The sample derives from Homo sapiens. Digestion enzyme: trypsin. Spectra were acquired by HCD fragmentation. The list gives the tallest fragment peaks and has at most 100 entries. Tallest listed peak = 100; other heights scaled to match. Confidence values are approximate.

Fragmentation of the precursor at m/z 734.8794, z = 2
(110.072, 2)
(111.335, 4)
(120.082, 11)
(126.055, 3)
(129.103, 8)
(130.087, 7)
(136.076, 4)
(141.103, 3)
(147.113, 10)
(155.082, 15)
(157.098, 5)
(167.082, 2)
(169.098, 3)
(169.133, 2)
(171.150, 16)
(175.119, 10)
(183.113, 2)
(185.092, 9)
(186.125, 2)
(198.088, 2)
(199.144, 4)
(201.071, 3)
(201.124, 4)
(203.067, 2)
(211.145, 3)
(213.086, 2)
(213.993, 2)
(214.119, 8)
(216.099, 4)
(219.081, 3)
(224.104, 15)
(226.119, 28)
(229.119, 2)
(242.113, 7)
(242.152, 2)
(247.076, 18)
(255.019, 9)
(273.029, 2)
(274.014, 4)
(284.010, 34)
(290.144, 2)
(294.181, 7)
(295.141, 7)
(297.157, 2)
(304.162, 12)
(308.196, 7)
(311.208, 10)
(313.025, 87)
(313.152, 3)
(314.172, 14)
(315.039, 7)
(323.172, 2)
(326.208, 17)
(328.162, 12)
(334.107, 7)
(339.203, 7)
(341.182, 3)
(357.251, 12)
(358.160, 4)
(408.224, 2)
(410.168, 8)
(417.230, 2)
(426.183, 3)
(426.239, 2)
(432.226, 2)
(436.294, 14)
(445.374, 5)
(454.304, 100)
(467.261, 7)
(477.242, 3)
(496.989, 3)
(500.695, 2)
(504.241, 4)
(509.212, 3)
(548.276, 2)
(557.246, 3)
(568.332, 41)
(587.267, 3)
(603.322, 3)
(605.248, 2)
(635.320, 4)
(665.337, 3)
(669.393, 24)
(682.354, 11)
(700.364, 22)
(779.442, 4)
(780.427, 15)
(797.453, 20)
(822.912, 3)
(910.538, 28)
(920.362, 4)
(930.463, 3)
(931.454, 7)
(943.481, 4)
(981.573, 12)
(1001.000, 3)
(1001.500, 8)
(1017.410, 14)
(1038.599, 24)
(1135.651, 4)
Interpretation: MDSPGALQTNPPLK, probability 0.99
Molecular formula: C63H105N17O21S | Precursor mass error: +3.5 ppm | Protein: TNF receptor-associated factor 3 (TRAF3, Q13114) | Observed mass: 1467.744 Da | Order not fixed by the main ion series: M1-D2, T9-N10, P12-L13
Peak annotations:
- 454.30: y4
- 568.33: y11++
- 226.12: int. PGA
- 910.54: y8
- 669.39: y6
- 1038.60: y10
- 797.45: y7
- 247.08: b2
- 224.10: int. SPG-H2O
- 780.43: y7-NH3
- 436.29: y4-H2O
- 357.25: y3
- 981.57: y9
- 147.11: y1
- 129.10: y1-H2O
- 339.20: int. PGAL
- 295.14: int. TNP-H2O
- 467.26: int. PGALQ
- 242.11: int. SPG
- 130.09: y1-NH3
- 308.20: int. PPL
- 334.11: b3
- 1135.65: y11
- 779.44: y7-H2O
- 219.08: a2
- 313.15: int. TNP
- 242.15: int. GAL